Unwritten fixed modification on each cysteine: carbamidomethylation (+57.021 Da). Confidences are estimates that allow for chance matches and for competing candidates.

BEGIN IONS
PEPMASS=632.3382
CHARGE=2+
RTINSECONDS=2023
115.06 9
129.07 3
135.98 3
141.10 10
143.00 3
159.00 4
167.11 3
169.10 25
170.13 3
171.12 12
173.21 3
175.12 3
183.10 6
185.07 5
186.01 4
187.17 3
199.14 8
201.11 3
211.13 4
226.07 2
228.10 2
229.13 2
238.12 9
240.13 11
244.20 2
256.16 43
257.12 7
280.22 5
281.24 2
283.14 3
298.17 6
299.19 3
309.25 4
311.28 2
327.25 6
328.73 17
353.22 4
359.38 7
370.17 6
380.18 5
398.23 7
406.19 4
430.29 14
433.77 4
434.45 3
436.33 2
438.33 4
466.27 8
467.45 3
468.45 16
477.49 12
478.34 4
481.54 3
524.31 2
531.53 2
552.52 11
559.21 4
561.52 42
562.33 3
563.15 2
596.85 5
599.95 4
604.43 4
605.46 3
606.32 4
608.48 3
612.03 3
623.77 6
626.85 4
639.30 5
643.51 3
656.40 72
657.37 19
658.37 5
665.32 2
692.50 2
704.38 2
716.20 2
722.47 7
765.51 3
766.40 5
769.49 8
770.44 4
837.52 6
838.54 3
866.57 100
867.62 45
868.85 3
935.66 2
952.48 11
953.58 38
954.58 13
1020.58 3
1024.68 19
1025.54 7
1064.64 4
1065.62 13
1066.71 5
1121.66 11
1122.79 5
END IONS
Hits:
- AAPASPLPEAPSR, 99%
Mods: none; Cleavages seen: 9 of 12; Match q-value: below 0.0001; Taxon: Toxoplasma gondii; Order not fixed by the main ion series: P8-E9, P11-S12
Peak assignments:
- 866.57: y8+
- 656.40: y6+
- 867.62: y8+ 13C
- 561.52: y11++
- 953.58: y9+
- 657.37: y6+ 13C
- 1024.68: y10+
- 328.73: y6++
- 468.45: y9-H2O++
- 430.29: y4+
- 954.58: y9+ 13C
- 477.49: y9++
- 240.13: b3+
- 552.52: y11-H2O++
- 1121.66: y11+
- 115.06: a2+
- 769.49: y7+
- 398.23: b5+
- 359.38: y3+
- 1025.54: y10+ 13C
- 370.17: a5+
- 1122.79: y11+ 13C
- 380.18: b5-H2O+
- 770.44: y7+ 13C
- 175.12: y1+
- 283.14: a4+
- 608.48: b7+
- 311.28: b4+
- 244.20: y2-H2O+

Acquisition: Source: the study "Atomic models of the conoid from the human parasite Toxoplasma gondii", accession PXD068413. Species sampled: Toxoplasma gondii. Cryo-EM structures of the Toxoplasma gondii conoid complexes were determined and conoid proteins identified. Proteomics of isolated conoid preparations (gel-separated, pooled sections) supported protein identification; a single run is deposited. The proteins were cleaved with trypsin. What were the spectra measured on? Orbitrap Eclipse. Fragment tolerance: 0.5 m/z.